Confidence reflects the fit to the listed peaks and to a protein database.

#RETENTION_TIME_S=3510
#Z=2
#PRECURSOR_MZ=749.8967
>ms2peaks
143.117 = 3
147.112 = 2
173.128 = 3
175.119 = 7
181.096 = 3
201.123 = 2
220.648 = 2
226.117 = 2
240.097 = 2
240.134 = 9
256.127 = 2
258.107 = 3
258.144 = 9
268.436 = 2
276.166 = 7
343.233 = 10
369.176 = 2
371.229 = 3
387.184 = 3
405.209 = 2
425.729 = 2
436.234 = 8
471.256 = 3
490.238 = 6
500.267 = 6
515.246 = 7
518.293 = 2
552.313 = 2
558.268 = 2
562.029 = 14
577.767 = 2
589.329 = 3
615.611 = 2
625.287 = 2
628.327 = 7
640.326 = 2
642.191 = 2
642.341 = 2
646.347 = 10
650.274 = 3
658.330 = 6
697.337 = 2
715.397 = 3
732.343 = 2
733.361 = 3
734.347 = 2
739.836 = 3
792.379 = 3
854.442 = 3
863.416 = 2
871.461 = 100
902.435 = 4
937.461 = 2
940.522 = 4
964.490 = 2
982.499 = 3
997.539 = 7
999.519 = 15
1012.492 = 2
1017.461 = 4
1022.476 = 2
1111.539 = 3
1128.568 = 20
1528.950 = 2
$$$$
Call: LSGLEQPQGALQ(+0.98)TR, 99%
Mass error: +0.1 ppm | Share of listed intensity explained: 67% | Source protein: WD repeat-containing protein 74 (WDR74, Q6RFH5) | Residues: 360-373 | Order taken from the database: L1-S2, P7-Q8
Marked peaks: {"173.128": "a2", "175.119": "y1", "201.123": "b2", "226.117": "int QP", "240.097": "int EQ-H2O", "240.134": "b3-H2O", "258.107": "int EQ", "258.144": "b3", "276.166": "y2", "343.233": "a4", "371.229": "b4", "387.184": "int SGLE", "405.209": "y3", "436.234": "y8++", "500.267": "b5", "518.293": "y4", "589.329": "y5", "628.327": "b6", "646.347": "y6", "854.442": "y8-NH3", "871.461": "y8", "982.499": "y9-NH3", "999.519": "y9", "1111.539": "y10-NH3", "1128.568": "y10"}

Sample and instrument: Derived from Homo sapiens. The sample: strain: NB4; material: cells; medium: RPMI-1640; method: label-free nanoLC-MS/MS, Q Exactive, Top10 HCD. The proteins were cleaved with trypsin. Fragmentation method: HCD.